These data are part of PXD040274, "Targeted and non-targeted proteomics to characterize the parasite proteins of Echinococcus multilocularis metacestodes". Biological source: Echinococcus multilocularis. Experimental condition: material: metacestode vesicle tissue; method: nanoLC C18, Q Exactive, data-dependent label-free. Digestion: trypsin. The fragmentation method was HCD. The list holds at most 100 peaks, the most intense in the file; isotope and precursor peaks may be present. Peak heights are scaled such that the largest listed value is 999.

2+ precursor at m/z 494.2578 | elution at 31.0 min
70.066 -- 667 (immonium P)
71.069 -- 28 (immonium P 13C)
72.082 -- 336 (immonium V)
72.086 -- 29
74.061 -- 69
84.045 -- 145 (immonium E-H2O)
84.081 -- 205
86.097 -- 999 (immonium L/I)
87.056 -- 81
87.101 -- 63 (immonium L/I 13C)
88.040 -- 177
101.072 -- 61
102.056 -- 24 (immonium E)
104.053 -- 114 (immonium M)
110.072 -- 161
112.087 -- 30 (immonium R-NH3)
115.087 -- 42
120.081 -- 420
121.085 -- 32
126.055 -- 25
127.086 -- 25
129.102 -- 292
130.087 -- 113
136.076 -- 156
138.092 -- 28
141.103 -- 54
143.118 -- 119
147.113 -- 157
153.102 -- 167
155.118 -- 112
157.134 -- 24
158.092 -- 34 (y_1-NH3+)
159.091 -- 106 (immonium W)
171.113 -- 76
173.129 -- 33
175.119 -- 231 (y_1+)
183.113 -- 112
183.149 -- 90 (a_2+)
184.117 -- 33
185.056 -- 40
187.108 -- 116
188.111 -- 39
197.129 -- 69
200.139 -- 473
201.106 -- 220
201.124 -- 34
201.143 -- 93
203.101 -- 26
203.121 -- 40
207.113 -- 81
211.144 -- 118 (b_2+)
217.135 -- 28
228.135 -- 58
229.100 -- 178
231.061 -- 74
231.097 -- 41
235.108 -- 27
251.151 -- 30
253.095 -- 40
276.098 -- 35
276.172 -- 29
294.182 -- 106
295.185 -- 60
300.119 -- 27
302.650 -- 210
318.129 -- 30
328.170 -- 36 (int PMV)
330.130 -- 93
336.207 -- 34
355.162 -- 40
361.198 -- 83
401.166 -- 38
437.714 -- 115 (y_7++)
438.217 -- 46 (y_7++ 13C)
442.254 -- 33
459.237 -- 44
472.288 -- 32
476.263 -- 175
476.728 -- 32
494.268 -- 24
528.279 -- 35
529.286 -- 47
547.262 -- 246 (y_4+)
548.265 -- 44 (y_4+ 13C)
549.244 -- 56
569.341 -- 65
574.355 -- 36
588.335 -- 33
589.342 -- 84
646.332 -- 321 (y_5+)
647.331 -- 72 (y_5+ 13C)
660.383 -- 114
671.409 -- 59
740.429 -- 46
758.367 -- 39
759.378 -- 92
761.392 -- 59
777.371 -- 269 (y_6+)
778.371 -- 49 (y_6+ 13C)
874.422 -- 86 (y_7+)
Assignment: LPMVGWER
Confidence in the match: secure, 99%
Also possible: none close
PTMs: none
Molecular formula: C45H70N12O11S
Monoisotopic mass: 986.5008 Da
Precursor mass error: +0.3 ppm
Share of listed intensity explained: 40%